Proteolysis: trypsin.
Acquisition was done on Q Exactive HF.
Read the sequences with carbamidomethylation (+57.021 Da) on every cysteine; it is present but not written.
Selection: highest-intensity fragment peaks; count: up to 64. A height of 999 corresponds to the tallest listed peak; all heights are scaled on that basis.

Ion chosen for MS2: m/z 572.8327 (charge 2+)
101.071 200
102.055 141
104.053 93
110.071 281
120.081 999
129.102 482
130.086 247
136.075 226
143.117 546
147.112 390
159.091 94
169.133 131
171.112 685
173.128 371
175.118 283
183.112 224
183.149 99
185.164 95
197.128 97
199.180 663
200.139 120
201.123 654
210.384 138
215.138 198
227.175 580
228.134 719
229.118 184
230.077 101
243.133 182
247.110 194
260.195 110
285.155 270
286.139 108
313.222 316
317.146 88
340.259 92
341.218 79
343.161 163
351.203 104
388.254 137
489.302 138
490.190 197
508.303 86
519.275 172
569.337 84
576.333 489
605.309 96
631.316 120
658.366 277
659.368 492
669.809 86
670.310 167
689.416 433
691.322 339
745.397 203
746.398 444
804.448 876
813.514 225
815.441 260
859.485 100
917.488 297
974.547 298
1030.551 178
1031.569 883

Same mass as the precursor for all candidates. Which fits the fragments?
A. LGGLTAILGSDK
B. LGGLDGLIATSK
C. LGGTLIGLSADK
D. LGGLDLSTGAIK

The peptide is LGGLDLSTGAIK (D). Number of matched b and y ions: 8 for A, 8 for B, 5 for C and 12 for D.

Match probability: 99%
Marked peaks:
147.112,y1+
260.195,y2+
388.254,y4+
489.302,y5+
576.333,y6+
689.416,y7+
804.448,y8+
974.547,y10+
1031.569,y11+
171.112,b2+
228.134,b3+
341.218,b4+
129.102,y1-H2O+
130.086,y1-NH3+
313.222,y3-H2O+
143.117,a2+
200.139,a3+
286.139,internal-GLD
317.146,internal-STGA
343.161,internal-GGLD